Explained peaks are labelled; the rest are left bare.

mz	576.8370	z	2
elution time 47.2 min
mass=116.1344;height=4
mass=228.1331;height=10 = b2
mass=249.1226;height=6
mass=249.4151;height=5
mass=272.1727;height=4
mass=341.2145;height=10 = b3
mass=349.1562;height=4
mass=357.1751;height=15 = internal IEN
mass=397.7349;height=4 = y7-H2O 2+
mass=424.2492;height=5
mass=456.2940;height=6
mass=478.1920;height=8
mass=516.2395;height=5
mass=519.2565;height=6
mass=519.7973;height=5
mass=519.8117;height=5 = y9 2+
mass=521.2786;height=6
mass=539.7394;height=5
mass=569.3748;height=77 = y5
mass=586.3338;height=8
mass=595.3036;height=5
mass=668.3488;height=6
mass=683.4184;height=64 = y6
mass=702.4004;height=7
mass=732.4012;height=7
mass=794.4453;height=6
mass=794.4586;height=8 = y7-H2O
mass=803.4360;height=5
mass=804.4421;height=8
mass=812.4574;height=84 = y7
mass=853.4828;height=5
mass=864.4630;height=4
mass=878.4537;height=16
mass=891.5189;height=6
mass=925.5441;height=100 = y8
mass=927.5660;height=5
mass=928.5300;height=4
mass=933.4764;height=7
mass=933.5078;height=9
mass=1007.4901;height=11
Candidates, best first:
  (+57.02)-GLIENPALLR, probability 85%
  another sequence or form, probability 15%
Chemical formula: C51H89N15O15; Monoisotopic mass: 1151.6663 Da; Precursor mass error: -5.9 ppm; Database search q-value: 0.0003; Protein: NADH dehydrogenase [ubiquinone] 1 beta subcomplex subunit 4 (NDUFB4, O95168); Observed mass: 1151.659 Da; Residues whose order the peaks leave open: P6-R10

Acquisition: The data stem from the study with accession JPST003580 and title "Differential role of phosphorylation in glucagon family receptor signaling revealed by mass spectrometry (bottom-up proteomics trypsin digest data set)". Sample from Homo sapiens. Conditions of this sample: strain: FreeStyle 293-F; material: cells; treatment: vehicle (DMSO); time: 10 min. The protein sample was treated with trypsin for digestion.